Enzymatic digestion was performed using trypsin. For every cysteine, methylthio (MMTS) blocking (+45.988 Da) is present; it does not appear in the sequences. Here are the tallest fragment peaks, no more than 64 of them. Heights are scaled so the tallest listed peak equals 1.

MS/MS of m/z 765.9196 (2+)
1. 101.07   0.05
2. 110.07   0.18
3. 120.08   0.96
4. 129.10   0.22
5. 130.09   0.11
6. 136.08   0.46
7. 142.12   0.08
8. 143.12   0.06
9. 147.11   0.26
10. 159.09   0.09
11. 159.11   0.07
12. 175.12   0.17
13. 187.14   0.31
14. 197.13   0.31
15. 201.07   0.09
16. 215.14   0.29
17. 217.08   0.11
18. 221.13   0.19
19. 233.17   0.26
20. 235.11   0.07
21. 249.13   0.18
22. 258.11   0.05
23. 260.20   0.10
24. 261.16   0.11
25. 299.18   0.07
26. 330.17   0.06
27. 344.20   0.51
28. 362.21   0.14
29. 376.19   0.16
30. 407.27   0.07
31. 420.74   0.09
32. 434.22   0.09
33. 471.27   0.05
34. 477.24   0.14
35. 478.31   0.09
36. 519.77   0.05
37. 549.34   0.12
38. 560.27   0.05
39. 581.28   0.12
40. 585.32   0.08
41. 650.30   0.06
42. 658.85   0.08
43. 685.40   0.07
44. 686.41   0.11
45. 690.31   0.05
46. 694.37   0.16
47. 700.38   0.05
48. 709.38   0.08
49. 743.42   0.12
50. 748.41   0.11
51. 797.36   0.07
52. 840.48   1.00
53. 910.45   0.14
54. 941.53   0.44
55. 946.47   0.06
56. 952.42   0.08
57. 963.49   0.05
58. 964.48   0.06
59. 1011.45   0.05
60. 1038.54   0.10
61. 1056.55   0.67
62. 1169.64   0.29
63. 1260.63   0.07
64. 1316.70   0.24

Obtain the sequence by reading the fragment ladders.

A neutral mass of 1529.825 Da follows from the precursor at m/z 765.9196 with charge 2+.

y ions read from the C-terminal end; the starting point is water plus a proton (19.018):
y1 147.11: +128.09 = K
y2 260.20: +113.09 = L/I
y3 407.27: +147.07 = F
y4 478.31: +71.04 = A
y5 549.34: +71.03 = A
y6 686.41: +137.07 = H
y7 743.42: +57.01 = G
y8 840.48: +97.06 = P
y9 941.53: +101.05 = T
y10 1056.55: +115.02 = D
y11 1169.64: +113.09 = L/I
y12 1316.70: +147.06 = F
From the final y ion to the full peptide (MH+): 214.13 = a gap that could be L/I + T

b series (read from the N-terminus; start 1.007, a proton):
b2 215.14: +214.13 = a gap that could be L/I + T
b3 362.21: +147.07 = F

Sequence with mass gaps: <214.13>FLDTPGHAAFLK. L is written for L/I.

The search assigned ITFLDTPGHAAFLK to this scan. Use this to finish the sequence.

Gap 214.13 -> IT (214.132)
Calculated mass 1529.824 Da; observed 1529.825 Da.

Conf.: 0.99
Peak assignments: 110.07 imm H | 120.08 imm F | 129.10 y1-18 | 130.09 y1-17 | 147.11 y1 | 187.14 a2 | 197.13 b2-18 | 215.14 b2 | 217.08 internal-DT | 221.13 internal-TF-28 | 233.17 internal-FL-28 | 249.13 internal-TF | 260.20 y2 | 261.16 internal-FL | 330.17 internal-LDT | 344.20 b3-18 | 362.21 b3 | 376.19 internal-FLD | 407.27 y3 | 420.74 y8^2 | 434.22 internal-PGHAA | 471.27 y9^2 | 477.24 internal-TFLD | 478.31 y4 | 519.77 y10-18^2 | 549.34 y5 | 581.28 internal-PGHAAF | 585.32 y11^2 | 658.85 y12^2 | 686.41 y6 | 700.38 y13-18^2 | 709.38 y13^2 | 743.42 y7 | 840.48 y8 | 941.53 y9 | 964.48 b9-18 | 1038.54 y10-18 | 1056.55 y10 | 1169.64 y11 | 1316.70 y12